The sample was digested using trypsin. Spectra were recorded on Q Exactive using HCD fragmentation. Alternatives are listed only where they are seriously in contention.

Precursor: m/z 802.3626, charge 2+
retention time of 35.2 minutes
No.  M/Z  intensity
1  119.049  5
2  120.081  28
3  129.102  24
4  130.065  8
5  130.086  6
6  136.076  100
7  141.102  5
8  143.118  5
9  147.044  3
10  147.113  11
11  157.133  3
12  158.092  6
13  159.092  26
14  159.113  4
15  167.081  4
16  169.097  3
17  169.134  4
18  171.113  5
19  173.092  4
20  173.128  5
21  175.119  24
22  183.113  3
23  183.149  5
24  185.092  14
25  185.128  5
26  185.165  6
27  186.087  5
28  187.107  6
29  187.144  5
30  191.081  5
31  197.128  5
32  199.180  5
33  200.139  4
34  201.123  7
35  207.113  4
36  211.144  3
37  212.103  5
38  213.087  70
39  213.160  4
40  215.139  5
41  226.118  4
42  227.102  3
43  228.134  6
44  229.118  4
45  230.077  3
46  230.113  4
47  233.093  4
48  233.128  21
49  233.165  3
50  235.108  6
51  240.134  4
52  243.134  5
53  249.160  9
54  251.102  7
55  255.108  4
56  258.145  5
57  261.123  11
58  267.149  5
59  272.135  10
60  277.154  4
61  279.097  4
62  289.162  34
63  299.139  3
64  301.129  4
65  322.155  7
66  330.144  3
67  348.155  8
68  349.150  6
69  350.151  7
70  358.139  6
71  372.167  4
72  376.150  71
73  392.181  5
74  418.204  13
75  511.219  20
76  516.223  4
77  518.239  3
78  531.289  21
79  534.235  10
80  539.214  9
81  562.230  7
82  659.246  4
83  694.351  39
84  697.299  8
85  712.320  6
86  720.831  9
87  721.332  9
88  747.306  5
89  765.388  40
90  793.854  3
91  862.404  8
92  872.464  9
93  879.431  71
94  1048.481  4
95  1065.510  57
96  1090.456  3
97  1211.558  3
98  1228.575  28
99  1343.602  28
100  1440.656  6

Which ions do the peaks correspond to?
175.119	y1 +R
289.162	y2 +N
418.204	y3 +E
531.289	y4 +L
694.351	y5 +Y
765.388	y6 +A
879.431	y7 +N
1065.510	y8 +W
1228.575	y9 +Y
1343.602	y10 +D
1440.656	y11 +P
720.831	y11++
261.123	b2 +YP
376.150	b3 +D
539.214	b4 +Y
158.092	y1-NH3
272.135	y2-NH3
862.404	y7-NH3
1048.481	y8-NH3
1211.558	y9-NH3
712.320	y11-NH3++
358.139	b3-H2O
233.128	a2
348.155	a3
511.219	a4
793.854	p-NH3++
185.092	internal-PD-CO
186.087	internal-NA
207.113	internal-AY-CO
213.087	internal-PD
215.139	internal-LE-CO
235.108	internal-AY
243.134	internal-LE
249.160	internal-YL-CO
251.102	internal-DY-CO
277.154	internal-YL
279.097	internal-DY
301.129	internal-WN
322.155	internal-YW-CO
349.150	internal-NAY
350.151	internal-YW
372.167	internal-WNA
562.230	internal-PDYW
747.306	internal-PDYWNA
136.076	Y immonium
159.092	W immonium
721.332	y11++ isotope

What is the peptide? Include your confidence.
YPDYWNAYLENR
Confidence: firm
Other contenders: none in contention

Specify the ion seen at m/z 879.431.
Identity of m/z 879.431: y7 - the last 7 residues (NAYLENR), charge 1+.

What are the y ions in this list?
y1, y2, y3, y4, y5, y6, y7, y8, y9, y10 and y11.

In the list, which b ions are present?
b2, b3 and b4.